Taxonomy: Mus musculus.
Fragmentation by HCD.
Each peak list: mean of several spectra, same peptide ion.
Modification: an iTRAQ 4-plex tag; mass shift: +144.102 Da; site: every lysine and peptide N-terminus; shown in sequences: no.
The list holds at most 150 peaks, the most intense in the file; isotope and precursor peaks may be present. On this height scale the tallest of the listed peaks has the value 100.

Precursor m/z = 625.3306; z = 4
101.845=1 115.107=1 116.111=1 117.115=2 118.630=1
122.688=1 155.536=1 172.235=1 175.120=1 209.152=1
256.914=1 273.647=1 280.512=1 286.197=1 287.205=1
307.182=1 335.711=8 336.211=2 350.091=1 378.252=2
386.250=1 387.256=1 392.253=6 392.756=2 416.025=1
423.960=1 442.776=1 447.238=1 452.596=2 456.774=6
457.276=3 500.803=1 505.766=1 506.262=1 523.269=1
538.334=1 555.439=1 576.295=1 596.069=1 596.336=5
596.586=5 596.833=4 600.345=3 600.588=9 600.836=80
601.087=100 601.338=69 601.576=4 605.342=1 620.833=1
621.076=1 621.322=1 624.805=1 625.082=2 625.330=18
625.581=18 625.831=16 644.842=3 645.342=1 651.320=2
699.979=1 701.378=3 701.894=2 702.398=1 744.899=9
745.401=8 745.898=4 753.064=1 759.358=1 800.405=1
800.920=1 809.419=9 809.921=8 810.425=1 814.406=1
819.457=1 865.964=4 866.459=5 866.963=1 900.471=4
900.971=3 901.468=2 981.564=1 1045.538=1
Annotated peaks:
y1 175.120
y4 447.238
y6 651.320
y10 1045.538
y10++ 523.269
y12++ 644.842
y13++ 701.378
y14++ 744.899
y15++ 809.419
y16++ 865.964
b1++ 209.152
b6++ 505.766
y5-H2O 576.295
y15-H2O++ 800.405
y15-NH3++ 800.920
y17-H2O++ 900.471
b4-H3PO4++ 335.711
b5-H3PO4++ 392.253
b6-H3PO4++ 456.774
b9-H3PO4++ 600.345
precursor-H3PO4++++ 600.836
precursor-H2O++++ 620.833
precursor-NH3++++ 621.076
precursor++++ 625.330
tag reporter 115.107
tag reporter 116.111
tag reporter 117.115
b4-H3PO4++ isotope 336.211
b5-H3PO4++ isotope 392.756
b6-H3PO4++ isotope 457.276
b6++ isotope 506.262
precursor-H3PO4++++ isotope 601.087
precursor-H3PO4++++ 2nd isotope 601.338
precursor-NH3++++ isotope 621.322
precursor++++ isotope 625.581
precursor++++ 2nd isotope 625.831
y12++ isotope 645.342
y14++ isotope 745.401
y14++ 2nd isotope 745.898
y15++ isotope 809.921
y15++ 2nd isotope 810.425
y16++ isotope 866.459
y16++ 2nd isotope 866.963
y17-H2O++ isotope 900.971
y17-H2O++ 2nd isotope 901.468
Suggested sequence: KS[+79.9663]PSLESLSRPPSLGFGNTR 0.55; KSPS[+79.9663]LESLSRPPSLGFGNTR 0.30
Too few site-determining ions to place the modification firmly.
From protein: Cytospin-B (Specc1, Q5SXY1)
Protein positions: 911-930
Species: Mus musculus